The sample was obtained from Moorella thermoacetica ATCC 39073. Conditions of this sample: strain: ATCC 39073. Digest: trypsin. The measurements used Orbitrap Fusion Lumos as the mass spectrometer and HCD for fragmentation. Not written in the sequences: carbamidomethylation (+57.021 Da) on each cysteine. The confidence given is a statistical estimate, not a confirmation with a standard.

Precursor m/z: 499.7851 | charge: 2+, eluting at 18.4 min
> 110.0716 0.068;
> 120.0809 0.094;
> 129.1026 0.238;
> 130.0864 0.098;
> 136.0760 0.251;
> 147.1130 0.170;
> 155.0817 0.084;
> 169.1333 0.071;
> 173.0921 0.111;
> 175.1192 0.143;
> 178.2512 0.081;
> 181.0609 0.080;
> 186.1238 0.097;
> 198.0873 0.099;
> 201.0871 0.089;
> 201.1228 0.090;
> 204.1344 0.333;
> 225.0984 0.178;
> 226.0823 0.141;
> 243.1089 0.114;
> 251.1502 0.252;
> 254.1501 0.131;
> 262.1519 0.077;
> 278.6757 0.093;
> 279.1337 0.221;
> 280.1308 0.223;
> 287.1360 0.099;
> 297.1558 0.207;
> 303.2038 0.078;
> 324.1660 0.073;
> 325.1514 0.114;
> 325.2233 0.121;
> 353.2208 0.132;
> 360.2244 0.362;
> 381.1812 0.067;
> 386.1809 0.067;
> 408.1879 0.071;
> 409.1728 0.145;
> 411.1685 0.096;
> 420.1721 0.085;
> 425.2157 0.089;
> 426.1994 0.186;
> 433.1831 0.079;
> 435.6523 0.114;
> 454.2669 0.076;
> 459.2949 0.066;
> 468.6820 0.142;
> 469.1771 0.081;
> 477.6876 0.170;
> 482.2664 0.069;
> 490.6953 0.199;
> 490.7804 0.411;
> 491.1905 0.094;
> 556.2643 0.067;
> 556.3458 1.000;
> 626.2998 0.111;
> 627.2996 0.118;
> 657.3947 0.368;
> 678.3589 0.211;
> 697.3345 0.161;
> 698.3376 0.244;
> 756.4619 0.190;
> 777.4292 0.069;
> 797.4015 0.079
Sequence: QNVTPVGVGK
Certainty: 99%
Mods: none
Elemental formula: C43H75N13O14
Calculated mass: 997.5556 Da
Bonds covered: 8 of 9
Order not fixed by the main ion series: Q1-N2
Annotated peaks:
y1	147.1130
y2	204.1344
y3	303.2038
y4	360.2244
y5	459.2949
y6	556.3458
y6++	278.6757
y7	657.3947
y8	756.4619
b2	243.1089
y1-H2O	129.1026
y1-NH3	130.0864
y2-H2O	186.1238
b2-H2O	225.0984
b2-NH3	226.0823
b3-H2O	324.1660
b3-NH3	325.1514
b4-H2O	425.2157
b4-NH3	426.1994
b7-H2O	678.3589
b8-H2O	777.4292
prec-H2O++	490.7804
internal VT	201.1228
internal PVG	254.1501
internal PVGV	353.2208